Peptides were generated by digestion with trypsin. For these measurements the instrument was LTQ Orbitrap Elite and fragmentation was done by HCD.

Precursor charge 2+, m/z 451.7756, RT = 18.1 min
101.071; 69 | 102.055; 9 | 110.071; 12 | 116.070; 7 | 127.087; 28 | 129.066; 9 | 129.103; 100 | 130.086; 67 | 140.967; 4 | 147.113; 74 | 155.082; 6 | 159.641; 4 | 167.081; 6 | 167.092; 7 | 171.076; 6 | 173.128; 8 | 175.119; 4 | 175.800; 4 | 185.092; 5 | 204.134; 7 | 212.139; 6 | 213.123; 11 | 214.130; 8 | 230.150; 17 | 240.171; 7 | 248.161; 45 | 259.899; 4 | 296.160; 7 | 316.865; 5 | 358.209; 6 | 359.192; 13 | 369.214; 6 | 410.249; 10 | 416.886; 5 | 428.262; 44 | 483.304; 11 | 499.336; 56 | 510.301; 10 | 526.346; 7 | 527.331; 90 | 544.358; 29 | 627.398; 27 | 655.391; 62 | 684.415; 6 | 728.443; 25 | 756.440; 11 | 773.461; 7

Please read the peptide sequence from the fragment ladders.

The uncharged mass of the precursor at m/z 451.7756 (2+) is 901.537 Da.

b ions: N-terminus first, starting mass one proton (1.007):
b1 214.130: +213.123 = R with the terminal +57.02
b3 428.262: +214.132 = maybe L/I + T; order not shown
b4 527.331: +99.069 = V
b5 655.391: +128.060 = Q
b6 756.440: +101.049 = T
Interval from the last b ion to the full peptide (MH+ less H2O): 128.09 = K

What the steps support is [Carbamidomethyl]-R[gap 214.132]VQTK; they leave the rest open.

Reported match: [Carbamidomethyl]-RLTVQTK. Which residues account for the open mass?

LT accounts for the 214.132 gap (calc. 214.132).
The peptide's calculated mass is 901.535 Da.

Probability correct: 85%
Annotated peaks:
129.103  y1-H2O
527.331  b4
147.113  y1
101.071  Q immonium
130.086  y1-NH3
655.391  b5
499.336  a4
248.161  y2
428.262  b3
627.398  a5
728.443  a6
230.150  y2-H2O
359.192  y3-NH3
756.440  b6
410.249  b3-H2O
510.301  b4-NH3
214.130  b1
358.209  y3-H2O